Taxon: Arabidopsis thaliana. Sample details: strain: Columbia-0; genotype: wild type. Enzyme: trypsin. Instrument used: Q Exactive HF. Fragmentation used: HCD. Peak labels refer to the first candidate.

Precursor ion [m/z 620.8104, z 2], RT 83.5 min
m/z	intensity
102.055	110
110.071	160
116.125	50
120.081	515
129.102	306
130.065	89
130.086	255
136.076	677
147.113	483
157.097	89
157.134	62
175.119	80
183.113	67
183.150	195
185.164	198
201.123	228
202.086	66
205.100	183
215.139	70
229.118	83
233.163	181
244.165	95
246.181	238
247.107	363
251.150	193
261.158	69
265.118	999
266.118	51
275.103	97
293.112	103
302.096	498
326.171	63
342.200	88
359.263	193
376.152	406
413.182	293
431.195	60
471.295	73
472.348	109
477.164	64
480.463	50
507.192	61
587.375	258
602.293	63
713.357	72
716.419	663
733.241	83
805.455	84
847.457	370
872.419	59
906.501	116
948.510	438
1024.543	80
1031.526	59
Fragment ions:
ion	m/z
y1	147.11
y2	246.18
y3	359.26
y4	472.35
y5	587.38
y6	716.42
y7	847.46
y8	948.51
b2	293.11
y1-18	129.10
y1-17	130.09
b2-18	275.10
b3-18	376.15
b4-18	507.19
a1	102.06
a2	265.12
internal-DI-28	201.12
internal-DI	229.12
internal-DIL	342.20
internal-TMED	477.16
imm. Y	136.08
Suggested sequence: EYTMEDILVK
Certainty: 99%
Also possible: nothing close
Mods: none
Theoretical neutral mass: 1239.6057 Da
Share of listed intensity explained: 58%
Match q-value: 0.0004
Residues the ladder does not order: E1-Y2